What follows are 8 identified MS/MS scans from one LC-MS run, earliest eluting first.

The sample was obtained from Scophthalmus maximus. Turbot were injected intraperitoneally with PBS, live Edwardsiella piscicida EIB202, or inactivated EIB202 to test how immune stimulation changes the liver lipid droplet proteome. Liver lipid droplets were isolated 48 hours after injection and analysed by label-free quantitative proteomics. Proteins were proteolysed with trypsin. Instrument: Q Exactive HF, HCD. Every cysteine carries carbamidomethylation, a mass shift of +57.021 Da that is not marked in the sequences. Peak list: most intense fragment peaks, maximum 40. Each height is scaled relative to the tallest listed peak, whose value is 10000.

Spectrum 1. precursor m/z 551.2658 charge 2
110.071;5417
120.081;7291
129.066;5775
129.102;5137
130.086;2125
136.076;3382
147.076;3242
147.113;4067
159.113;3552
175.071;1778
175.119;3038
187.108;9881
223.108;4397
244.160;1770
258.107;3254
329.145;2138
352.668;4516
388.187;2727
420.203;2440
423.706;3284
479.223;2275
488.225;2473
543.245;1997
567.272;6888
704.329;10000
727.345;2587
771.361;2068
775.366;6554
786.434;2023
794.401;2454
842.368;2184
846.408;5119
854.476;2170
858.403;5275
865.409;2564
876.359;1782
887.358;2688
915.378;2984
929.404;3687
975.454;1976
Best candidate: SGVSYQSVM[+15.9949]K, 0.90
Share of listed intensity explained: 16%
Bond coverage: 3 of 9
Annotation:
m/z 147.11: y1
m/z 771.36: y6
m/z 858.40: y7
m/z 129.10: y1-H2O
m/z 130.09: y1-NH3
m/z 794.40: y7-CH4SO
m/z 136.08: immonium Y
Probably co-isolated: GAEAAHFMNR/2 at m/z 552.26, with b2 129.07, y1 175.12, b3 258.11, b4 329.15, y3 420.20, y4 567.27, y5 704.33, y6 775.37, y7 846.41

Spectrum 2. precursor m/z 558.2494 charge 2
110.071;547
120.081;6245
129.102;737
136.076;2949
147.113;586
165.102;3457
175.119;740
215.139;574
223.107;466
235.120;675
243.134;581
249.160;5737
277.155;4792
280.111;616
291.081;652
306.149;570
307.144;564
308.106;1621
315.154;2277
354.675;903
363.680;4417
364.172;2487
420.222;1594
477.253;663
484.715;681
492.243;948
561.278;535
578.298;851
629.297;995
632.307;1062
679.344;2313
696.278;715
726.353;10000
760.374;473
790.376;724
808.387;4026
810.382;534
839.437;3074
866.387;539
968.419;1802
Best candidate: FCETTIGCK, 0.99
Share of listed intensity explained: 29%
Bond coverage: 7 of 8
Annotation:
m/z 147.11: y1
m/z 307.14: y2
m/z 477.25: y4
m/z 578.30: y5
m/z 679.34: y6
m/z 808.39: y7
m/z 968.42: y8
m/z 484.72: y8^2
m/z 308.11: b2
m/z 129.10: y1-H2O
m/z 790.38: y7-H2O
m/z 280.11: a2
m/z 120.08: immonium F

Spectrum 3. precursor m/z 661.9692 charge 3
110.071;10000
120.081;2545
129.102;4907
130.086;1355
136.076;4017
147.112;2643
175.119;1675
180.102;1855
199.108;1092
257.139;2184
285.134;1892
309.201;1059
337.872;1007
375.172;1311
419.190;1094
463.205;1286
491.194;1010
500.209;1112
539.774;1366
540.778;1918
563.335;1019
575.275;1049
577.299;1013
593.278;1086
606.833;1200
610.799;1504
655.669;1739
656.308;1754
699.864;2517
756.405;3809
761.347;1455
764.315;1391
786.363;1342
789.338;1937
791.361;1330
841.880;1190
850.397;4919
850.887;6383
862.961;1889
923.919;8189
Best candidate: HFQYRPLYDWDQCR, 0.90
Share of listed intensity explained: 47%
Bond coverage: 6 of 13
Annotation:
m/z 175.12: y1
m/z 463.21: y3
m/z 764.32: y5
m/z 786.36: y11^2
m/z 850.40: y12^2
m/z 923.92: y13^2
m/z 285.13: b2
m/z 610.80: b9^2
m/z 761.35: b11^2
m/z 841.88: y12-NH3^2
m/z 257.14: a2
m/z 110.07: immonium H
m/z 120.08: immonium F
m/z 136.08: immonium Y

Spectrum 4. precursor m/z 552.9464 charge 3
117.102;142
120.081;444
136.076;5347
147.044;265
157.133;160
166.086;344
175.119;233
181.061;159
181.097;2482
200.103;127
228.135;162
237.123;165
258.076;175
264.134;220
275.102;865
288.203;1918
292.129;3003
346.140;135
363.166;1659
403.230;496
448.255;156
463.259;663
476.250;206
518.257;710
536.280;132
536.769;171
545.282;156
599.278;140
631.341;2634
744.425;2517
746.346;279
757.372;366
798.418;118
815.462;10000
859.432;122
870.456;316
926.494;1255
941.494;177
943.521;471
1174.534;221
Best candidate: VQAAIGEELFDEAHK, 0.90
Share of listed intensity explained: 3%
Bond coverage: 5 of 14
Annotation:
m/z 599.28: y5
m/z 746.35: y6
m/z 859.43: y7
m/z 1174.53: y10
m/z 228.14: b2
m/z 120.08: immonium F
Probably co-isolated: YQAILDDLR/2 at m/z 553.80, with y1 175.12, y2 288.20, b2 292.13, b3 363.17, y3 403.23, b4 476.25, y4 518.26, y5 631.34, y6 744.43, y7 815.46, y8 943.52

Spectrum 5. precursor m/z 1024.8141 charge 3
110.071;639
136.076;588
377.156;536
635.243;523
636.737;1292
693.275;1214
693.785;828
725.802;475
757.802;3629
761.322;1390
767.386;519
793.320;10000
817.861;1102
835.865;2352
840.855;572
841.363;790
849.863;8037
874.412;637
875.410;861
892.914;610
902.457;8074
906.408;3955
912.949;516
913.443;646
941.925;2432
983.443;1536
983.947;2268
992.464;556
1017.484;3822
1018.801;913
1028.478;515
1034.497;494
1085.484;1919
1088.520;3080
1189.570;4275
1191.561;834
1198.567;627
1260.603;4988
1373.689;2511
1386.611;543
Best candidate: QQHEESMHHELEALLATADPTEAEISR, 0.90
Share of listed intensity explained: 41%
Bond coverage: 6 of 26
Annotation:
m/z 902.46: y8
m/z 1017.48: y9
m/z 1088.52: y10
m/z 1189.57: y11
m/z 1260.60: y12
m/z 1373.69: y13
m/z 1028.48: b18^2
m/z 377.16: b3-NH3
m/z 635.24: b5-NH3
m/z 841.36: b14-H2O^2
m/z 983.95: b17-H2O^2
m/z 1018.80: prec-H2O^3
m/z 110.07: immonium H

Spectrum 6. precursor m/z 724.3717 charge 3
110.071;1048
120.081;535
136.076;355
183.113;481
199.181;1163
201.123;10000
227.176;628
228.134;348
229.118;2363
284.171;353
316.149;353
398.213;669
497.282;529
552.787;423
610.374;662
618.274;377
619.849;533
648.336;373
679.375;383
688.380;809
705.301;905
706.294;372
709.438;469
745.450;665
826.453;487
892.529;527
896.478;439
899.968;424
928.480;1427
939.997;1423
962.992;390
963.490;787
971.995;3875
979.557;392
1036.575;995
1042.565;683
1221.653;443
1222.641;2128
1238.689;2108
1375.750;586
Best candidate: DLSGM[+15.9949]YIHPVGFEVLVNHK, 0.99
Share of listed intensity explained: 78%
Bond coverage: 12 of 18
Annotation:
m/z 284.17: y2
m/z 398.21: y3
m/z 497.28: y4
m/z 610.37: y5
m/z 709.44: y6
m/z 1042.57: y9
m/z 1238.69: y11
m/z 619.85: y11^2
m/z 1375.75: y12
m/z 688.38: y12^2
m/z 826.45: y14^2
m/z 899.97: y15^2
m/z 928.48: y16^2
m/z 972.00: y17^2
m/z 648.34: y17^3
m/z 229.12: b2
m/z 316.15: b3
m/z 1221.65: y11-NH3
m/z 679.38: y12-H2O^2
m/z 896.48: y16-CH4SO^2
m/z 940.00: y17-CH4SO^2
m/z 962.99: y17-H2O^2
m/z 963.49: y17-NH3^2
m/z 201.12: a2
m/z 110.07: immonium H
m/z 120.08: immonium F
m/z 136.08: immonium Y
Probably co-isolated: ILGEGSFSTVVLAR/2 at m/z 724.91, with b2 227.18, y8 892.53, y9 979.56, y10 1036.58, y12 1222.64

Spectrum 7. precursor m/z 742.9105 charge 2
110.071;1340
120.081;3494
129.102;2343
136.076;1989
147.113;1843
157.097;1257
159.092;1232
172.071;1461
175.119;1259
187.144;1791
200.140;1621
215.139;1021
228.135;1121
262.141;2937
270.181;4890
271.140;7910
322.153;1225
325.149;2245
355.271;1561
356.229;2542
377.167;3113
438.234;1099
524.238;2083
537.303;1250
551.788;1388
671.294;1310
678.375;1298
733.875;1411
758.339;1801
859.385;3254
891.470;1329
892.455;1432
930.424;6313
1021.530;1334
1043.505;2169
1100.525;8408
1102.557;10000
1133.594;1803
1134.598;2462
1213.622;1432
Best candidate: VGLIPLTSDDIVDK, 0.90
Share of listed intensity explained: 25%
Bond coverage: 5 of 13
Annotation:
m/z 147.11: y1
m/z 262.14: y2
m/z 1102.56: y10
m/z 551.79: y10^2
m/z 157.10: b2
m/z 270.18: b3
m/z 129.10: a2

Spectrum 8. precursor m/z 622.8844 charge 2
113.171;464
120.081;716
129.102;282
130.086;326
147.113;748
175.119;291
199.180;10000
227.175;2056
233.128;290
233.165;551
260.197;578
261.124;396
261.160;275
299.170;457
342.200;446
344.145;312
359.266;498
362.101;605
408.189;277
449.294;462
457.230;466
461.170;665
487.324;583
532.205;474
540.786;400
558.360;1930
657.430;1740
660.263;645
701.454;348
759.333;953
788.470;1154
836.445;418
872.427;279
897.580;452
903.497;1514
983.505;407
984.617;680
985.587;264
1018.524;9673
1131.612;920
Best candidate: LFSPVLVGTALK, 0.90
Share of listed intensity explained: 13%
Bond coverage: 5 of 11
Annotation:
m/z 147.11: y1
m/z 260.20: y2
m/z 701.45: y7
m/z 897.58: y9
m/z 449.29: y9^2
m/z 984.62: y10
m/z 261.16: b2
m/z 985.59: b10
m/z 129.10: y1-H2O
m/z 130.09: y1-NH3
m/z 233.17: a2
m/z 120.08: immonium F
Probably co-isolated: LIDDMVAQVLK/2 at m/z 622.85, with b2 227.18, b3 342.20, y3 359.27, b4 457.23, y4 487.32, y5 558.36, y6 657.43, y7 788.47, y8 903.50, y9 1018.52, y10 1131.61